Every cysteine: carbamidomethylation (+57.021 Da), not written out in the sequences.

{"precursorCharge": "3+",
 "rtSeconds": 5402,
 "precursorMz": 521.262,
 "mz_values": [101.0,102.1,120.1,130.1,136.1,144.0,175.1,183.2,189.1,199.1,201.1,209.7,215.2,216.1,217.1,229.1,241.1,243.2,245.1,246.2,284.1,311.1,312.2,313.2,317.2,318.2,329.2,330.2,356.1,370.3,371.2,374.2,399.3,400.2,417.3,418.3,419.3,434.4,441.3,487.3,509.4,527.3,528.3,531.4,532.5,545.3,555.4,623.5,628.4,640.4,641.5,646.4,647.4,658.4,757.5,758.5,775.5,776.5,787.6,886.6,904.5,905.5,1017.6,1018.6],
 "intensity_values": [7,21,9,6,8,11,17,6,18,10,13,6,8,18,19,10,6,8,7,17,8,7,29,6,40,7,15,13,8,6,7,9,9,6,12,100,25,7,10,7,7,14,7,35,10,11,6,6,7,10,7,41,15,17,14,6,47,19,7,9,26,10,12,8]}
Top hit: DTLSQLEEDLTAAR
Chance of being right: 99%
Elemental formula: C64H108N18O27
Calculated mass: 1560.7631 Da
Species: Toxoplasma gondii
Precursor neutral mass: 1560.764 Da
Stretches of unproven order: D1-T2, L3-S4
Explained peaks: 418.3 = y4, 775.5 = y7, 646.4 = y6, 317.2 = y3, 531.4 = y5, 312.2 = b3-H2O, 904.5 = y8, 419.3 = y4+i, 217.1 = b2, 776.5 = y7+i, 189.1 = a2, 246.2 = y2, 175.1 = y1, 658.4 = b6, 647.4 = y6+i, 757.5 = y7-H2O, 527.3 = b5-H2O, 1017.6 = y9, 417.3 = b4, 545.3 = b5, 532.5 = y5+i, 199.1 = b2-H2O, 229.1 = y2-NH3, 640.4 = b6-H2O, 905.5 = y8+i, 399.3 = b4-H2O, 1018.6 = y9+i, 509.4 = y9²⁺, 628.4 = y6-H2O, 787.6 = b7, 758.5 = y7-H2O+i, 623.5 = b11²⁺

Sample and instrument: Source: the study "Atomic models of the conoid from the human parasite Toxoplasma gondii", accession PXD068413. Sample origin: Toxoplasma gondii. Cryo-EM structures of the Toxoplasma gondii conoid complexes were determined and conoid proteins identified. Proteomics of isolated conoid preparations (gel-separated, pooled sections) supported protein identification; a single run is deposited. Digestion protease: trypsin. What were the spectra measured on? Orbitrap Eclipse. Fragment tolerance: 0.5 m/z.